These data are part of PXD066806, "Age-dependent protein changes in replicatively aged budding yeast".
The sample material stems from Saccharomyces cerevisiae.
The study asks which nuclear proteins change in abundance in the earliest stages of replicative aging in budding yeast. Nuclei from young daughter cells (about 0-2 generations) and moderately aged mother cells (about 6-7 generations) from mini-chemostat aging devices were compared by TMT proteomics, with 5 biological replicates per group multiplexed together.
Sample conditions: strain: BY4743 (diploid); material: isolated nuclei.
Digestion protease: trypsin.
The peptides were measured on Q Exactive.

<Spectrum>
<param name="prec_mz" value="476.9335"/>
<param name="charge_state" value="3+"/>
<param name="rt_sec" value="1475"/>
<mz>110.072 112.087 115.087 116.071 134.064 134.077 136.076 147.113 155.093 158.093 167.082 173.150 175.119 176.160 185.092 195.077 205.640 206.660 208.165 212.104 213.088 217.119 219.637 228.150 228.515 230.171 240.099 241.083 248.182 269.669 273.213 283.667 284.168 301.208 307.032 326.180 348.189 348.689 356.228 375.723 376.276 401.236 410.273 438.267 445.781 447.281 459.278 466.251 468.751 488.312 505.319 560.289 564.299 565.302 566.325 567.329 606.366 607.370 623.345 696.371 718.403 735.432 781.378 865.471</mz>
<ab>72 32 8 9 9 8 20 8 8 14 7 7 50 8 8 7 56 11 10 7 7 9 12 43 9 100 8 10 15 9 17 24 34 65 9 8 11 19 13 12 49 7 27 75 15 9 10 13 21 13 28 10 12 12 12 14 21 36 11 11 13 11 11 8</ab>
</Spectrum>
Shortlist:
* [TMT6plex]-AHQEQTEK[TMT6plex] - 99%
PTMs: a TMT 6/10/11-plex tag on the N-terminus and a TMT 6/10/11-plex tag on K8
Share of listed intensity explained: 41%
Backbone bonds with an ion: 7 of 7
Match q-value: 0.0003
Precursor neutral mass: 1427.779 Da
Residues whose order the peaks leave open: none
Fragment annotation: 376.276 y1, 505.319 y2, 606.366 y3, 301.208 b1, 438.267 b2, 219.637 b2(2+), 566.325 b3, 283.667 b3(2+), 348.189 b4(2+), 273.213 a1, 410.273 a2, 110.072 imm(H), 230.171 intact tag